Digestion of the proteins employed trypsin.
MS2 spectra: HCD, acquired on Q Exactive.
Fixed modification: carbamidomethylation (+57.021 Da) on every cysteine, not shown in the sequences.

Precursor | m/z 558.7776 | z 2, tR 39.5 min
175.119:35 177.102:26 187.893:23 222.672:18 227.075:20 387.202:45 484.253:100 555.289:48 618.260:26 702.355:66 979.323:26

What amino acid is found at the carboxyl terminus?
R (arginine).

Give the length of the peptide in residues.
It has 10 residues.

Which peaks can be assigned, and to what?
y1+ 175.119
y3+ 387.202
y4+ 484.253
y5+ 555.289
y6+ 702.355

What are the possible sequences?
1) (-17.03)-QVGFFAPPDR, high